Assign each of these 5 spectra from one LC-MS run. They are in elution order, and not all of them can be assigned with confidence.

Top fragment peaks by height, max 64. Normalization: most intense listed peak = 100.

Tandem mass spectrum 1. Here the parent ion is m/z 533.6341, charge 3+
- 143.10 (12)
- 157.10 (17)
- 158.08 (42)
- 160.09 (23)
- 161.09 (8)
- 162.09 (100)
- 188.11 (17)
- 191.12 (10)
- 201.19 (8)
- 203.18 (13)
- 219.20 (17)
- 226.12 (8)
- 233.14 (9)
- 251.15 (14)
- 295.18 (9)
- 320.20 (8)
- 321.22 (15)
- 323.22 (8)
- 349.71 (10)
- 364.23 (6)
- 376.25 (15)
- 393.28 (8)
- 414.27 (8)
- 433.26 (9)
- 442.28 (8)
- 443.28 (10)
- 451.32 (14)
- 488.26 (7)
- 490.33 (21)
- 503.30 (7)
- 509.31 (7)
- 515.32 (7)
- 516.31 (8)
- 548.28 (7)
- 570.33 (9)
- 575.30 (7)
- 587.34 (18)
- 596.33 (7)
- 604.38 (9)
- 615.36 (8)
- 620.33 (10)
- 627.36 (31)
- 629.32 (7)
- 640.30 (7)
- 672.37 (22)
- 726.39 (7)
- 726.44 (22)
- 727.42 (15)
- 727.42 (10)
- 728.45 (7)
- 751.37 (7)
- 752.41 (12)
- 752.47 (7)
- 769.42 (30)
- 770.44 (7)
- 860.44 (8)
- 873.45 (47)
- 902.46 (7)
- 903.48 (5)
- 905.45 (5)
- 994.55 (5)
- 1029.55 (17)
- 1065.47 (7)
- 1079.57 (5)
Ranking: no peptide assigned

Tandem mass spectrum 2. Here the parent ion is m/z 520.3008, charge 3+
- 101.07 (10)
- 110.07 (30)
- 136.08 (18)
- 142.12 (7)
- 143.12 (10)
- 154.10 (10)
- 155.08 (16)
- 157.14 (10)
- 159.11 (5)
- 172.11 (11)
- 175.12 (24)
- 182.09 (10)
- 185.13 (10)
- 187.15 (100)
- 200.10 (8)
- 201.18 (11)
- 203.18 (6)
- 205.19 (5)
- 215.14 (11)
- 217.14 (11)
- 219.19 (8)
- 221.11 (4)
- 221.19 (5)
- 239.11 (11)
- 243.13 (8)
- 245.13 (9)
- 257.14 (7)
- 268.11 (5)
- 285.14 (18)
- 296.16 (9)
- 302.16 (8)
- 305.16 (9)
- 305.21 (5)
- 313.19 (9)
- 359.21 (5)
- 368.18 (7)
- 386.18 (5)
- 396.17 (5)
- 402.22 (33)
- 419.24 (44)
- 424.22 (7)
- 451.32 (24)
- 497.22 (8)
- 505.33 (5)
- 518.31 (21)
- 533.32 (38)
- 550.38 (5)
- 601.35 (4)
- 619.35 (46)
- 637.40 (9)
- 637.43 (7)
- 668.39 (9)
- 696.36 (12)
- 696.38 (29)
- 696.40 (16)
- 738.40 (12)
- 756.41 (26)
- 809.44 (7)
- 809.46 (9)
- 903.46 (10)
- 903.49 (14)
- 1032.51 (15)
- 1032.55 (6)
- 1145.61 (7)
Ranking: no peptide assigned

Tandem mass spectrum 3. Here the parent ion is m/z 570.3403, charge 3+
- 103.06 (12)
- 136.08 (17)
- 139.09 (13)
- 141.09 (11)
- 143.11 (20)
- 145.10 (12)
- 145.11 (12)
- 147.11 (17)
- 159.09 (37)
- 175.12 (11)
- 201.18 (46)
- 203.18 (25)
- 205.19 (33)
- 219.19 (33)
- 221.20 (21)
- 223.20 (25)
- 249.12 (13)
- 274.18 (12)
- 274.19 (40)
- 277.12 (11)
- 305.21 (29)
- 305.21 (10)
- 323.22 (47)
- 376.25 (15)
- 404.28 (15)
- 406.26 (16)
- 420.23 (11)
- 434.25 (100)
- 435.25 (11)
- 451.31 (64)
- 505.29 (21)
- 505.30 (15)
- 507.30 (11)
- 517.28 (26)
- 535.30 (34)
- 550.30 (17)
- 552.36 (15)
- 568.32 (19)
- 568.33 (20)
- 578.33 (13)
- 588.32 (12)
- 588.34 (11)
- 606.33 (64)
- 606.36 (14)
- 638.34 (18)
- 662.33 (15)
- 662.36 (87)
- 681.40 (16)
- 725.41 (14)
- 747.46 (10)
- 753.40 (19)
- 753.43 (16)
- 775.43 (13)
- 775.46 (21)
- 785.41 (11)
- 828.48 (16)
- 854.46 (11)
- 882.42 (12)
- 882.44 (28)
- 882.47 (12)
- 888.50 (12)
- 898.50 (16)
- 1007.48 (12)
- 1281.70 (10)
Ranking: unidentified

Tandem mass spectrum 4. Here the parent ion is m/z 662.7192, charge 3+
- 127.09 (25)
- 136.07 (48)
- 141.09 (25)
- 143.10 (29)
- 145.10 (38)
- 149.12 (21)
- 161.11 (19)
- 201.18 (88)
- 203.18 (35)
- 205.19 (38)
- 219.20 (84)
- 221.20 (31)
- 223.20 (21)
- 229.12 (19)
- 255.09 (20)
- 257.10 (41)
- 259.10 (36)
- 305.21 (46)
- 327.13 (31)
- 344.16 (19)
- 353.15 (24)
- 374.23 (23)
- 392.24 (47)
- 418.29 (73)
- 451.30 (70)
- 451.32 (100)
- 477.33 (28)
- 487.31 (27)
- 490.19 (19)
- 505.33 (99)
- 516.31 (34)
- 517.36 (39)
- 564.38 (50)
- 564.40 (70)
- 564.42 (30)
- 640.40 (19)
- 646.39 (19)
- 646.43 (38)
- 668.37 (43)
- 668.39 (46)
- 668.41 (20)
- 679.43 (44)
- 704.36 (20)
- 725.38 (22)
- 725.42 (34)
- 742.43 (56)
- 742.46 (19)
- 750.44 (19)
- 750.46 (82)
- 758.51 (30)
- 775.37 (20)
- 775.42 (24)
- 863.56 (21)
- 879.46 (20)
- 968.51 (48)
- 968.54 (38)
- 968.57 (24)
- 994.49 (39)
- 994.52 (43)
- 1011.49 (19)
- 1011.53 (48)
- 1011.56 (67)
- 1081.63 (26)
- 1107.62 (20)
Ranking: unassigned

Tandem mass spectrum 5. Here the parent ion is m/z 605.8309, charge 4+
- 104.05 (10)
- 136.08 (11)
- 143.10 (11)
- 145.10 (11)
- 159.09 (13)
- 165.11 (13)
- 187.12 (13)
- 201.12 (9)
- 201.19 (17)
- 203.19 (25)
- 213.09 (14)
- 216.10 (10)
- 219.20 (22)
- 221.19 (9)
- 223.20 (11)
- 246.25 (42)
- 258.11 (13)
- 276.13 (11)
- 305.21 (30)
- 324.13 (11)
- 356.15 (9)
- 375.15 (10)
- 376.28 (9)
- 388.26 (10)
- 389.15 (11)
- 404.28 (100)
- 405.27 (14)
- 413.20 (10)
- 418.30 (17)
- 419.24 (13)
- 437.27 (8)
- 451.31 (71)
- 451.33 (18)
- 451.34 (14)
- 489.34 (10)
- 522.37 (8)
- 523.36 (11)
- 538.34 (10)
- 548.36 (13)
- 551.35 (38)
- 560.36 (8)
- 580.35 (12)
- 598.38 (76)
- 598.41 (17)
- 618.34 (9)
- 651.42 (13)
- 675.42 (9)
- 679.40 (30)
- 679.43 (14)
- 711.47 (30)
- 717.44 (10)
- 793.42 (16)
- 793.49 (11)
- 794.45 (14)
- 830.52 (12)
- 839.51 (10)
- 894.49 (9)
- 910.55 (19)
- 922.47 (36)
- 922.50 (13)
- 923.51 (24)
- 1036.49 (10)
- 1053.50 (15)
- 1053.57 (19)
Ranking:
  [+304.2054]-VFQNEMQETVAQLFK[+304.2054] (0.90)
Modifications: an iTRAQ 8-plex tag on the N-terminus and an iTRAQ 8-plex tag on K15 | Chemical formula: C95[13C]14H174N26[15N]2O31S | Precursor error: -3.5 ppm | Bond coverage: 7 of 14 | Source protein: Multimerin 1 (MMRN1, A0ABI7XW06) | Stretches of unproven order: N4-E5, M6-V10, A11-Q12, F14-K15
Fragment assignments:
104.05 Imm-M
305.21 intact tag
376.28 a1
389.15 int. EMQ
404.28 b1
523.36 a2
551.35 b2
598.38 y2
651.42 a3
679.40 b3
711.47 y3
894.49 a5
910.55 y5
922.50 b5
1036.49 b6-NH3

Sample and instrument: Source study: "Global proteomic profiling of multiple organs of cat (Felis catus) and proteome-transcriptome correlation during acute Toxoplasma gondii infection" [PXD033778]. Species: Felis catus. Sample conditions: time: 7 days post-infection. enzyme=trypsin. Spectra were acquired on TripleTOF 5600.